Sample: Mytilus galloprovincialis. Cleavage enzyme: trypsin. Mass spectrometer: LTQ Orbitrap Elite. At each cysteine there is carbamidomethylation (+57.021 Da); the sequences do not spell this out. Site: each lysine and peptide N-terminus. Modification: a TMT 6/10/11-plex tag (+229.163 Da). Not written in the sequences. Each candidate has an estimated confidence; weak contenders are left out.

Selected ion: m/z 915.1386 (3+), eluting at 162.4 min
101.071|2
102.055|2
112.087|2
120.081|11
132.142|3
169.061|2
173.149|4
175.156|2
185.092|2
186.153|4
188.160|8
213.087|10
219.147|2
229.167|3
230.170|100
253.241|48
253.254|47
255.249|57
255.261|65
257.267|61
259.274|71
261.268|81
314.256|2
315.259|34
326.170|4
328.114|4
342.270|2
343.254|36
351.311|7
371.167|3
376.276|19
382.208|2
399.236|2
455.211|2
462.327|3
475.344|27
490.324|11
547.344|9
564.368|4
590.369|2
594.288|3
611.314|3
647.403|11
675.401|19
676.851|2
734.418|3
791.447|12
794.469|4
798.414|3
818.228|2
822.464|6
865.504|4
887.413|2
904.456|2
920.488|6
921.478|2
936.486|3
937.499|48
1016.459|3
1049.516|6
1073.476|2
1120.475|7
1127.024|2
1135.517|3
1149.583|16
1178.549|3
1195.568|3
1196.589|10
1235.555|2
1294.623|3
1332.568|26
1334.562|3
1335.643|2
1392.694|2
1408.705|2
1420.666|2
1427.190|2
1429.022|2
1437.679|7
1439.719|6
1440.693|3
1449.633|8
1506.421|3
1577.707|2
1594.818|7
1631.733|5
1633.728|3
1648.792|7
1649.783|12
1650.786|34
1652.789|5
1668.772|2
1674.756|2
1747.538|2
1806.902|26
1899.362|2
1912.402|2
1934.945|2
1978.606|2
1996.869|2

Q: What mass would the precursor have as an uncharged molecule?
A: In daltons, 2742.394, from (m/z − 1.00728) × 3.

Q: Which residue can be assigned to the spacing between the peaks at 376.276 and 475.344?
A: The match is valine (V): gap 99.068, residue mass 99.068.

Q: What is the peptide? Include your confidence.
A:
1) IFGQFDPDLERFEEGSGDVK: 0.99

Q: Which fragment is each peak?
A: whole tag 230.170; b6 937.499; b1 343.254; a1 315.259; y2 475.344; y14 1806.902; y1 376.276; b4 675.401; b8 1149.583; y6 791.447; b2 490.324; a4 647.403; immonium F 120.081; y9 1196.589; b3 547.344; y12 1594.818; b5 822.464; y8 1049.516; y7 920.488; int PDL 326.170; int DPD 328.114; int PDLER 611.314; y5 734.418; a2 462.327; y10++ 676.851; int PDLE 455.211; b14-H2O 1934.945; immonium Q 101.071; y3 590.369; immonium R-NH3 112.087; immonium E 102.055; int LER 399.236

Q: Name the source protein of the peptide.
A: 2-oxoglutarate dehydrogenase, mitochondrial (MGAL_10B090584, A0A8B6D0A9), residues 304 to 323.

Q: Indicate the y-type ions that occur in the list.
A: y1, y2, y3, y5, y6, y7, y8, y9, y10, y12 and y14.

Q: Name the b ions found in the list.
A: b1, b2, b3, b4, b5, b6 and b8.

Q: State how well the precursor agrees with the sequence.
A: The expected m/z is 915.1375, making the error +1.2 ppm.